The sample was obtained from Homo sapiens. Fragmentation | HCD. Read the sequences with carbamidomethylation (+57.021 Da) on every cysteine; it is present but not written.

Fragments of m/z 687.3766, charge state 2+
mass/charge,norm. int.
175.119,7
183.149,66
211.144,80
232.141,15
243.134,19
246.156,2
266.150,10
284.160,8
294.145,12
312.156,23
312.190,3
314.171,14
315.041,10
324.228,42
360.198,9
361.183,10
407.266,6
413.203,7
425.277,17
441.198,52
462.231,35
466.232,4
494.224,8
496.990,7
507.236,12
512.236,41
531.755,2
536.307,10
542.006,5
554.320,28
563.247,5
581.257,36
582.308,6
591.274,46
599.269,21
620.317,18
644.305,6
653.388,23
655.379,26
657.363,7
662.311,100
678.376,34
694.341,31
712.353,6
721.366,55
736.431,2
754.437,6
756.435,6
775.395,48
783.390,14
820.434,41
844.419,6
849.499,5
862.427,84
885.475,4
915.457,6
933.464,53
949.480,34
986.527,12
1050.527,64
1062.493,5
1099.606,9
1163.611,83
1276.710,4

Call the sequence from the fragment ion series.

A neutral mass of 1372.739 Da follows from the precursor at m/z 687.3766 with charge 2+.

Reading the y ions from the C-terminus, with water plus a proton (19.018) as the start:
y1 175.119: +156.101 = R
y2 246.156: +71.037 = A
y3 360.198: +114.042 = N
y4 507.236: +147.038 = M(+15.99)
y5 620.317: +113.081 = L/I
y6 721.366: +101.049 = T
y7 820.434: +99.068 = V
y8 949.480: +129.046 = E
y9 1050.527: +101.047 = T
y10 1163.611: +113.084 = L/I
From: last y ion; to: whole peptide (MH+); difference: 210.13 = possibly L/I + P (order not shown)

b ladder, read from the N-terminal end, beginning with a proton (1.007):
b2 211.144: +210.137 = possibly L/I + P (order not shown)
b3 324.228: +113.084 = L/I
b4 425.277: +101.049 = T
b5 554.320: +129.043 = E
b6 653.388: +99.068 = V
b7 754.437: +101.049 = T

The steps fix [210.137]LTEVTLM[Oxidation]NAR, where a mass stands for residues that they leave open. Any L could be I.

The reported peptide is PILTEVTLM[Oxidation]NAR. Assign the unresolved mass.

210.137: PI, 210.137 by calculation
Peptide mass: 1372.738 Da (calculated).

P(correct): 99%
Marked peaks: {"y1": 175.119, "a2": 183.149, "b2": 211.144, "y2": 246.156, "b3": 324.228, "y3": 360.198, "y6++": 361.183, "b4-H2O": 407.266, "b4": 425.277, "y8-H2O++": 466.232, "y4": 507.236, "b5-H2O": 536.307, "b5": 554.320, "y10++": 582.308, "y5": 620.317, "b6": 653.388, "precursor-CH4SO++": 655.379, "precursor-H2O++": 678.376, "y6": 721.366, "b7-H2O": 736.431, "b7": 754.437, "y7-CH4SO": 756.435, "y7": 820.434, "y8-CH4SO": 885.475, "y8": 949.480, "y9-CH4SO": 986.527, "y9": 1050.527, "y10-CH4SO": 1099.606, "y10": 1163.611}